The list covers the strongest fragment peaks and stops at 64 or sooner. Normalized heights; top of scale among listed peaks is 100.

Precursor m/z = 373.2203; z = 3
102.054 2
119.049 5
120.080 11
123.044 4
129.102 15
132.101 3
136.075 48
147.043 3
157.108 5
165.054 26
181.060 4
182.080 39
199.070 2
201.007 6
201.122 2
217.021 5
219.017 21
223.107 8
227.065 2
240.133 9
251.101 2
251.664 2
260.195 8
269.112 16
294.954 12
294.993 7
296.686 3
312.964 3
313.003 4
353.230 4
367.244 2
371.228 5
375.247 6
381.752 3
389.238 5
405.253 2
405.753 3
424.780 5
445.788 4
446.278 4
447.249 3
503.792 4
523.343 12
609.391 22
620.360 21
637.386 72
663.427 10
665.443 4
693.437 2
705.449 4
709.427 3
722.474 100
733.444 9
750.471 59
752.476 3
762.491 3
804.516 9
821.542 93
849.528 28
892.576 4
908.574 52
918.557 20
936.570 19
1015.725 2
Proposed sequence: RPLRNLVSY - 99%
Error: -1.2 ppm; Intensity explained: 56%; Backbone bonds with an ion: 6 of 8; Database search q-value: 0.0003; From protein: RNA-binding protein 15 (RBM15, Q96T37); Protein positions: 886-894; Order not fixed by the main ion series: R1-L3
Matched peaks:
mz,ion
136.08,imm(Y)
182.08,y1
251.10,y2-H2O
269.11,y2
367.24,b3
523.34,b4
609.39,a5
620.36,b5-NH3
637.39,b5
693.44,internal-PLRNLV
722.47,a6
733.44,b6-NH3
750.47,b6
908.57,a8
918.56,b8-H2O
936.57,b8

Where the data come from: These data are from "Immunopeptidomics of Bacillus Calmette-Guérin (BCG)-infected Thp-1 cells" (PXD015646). Digestion enzyme: none used. Analysis was carried out on Orbitrap Fusion Lumos.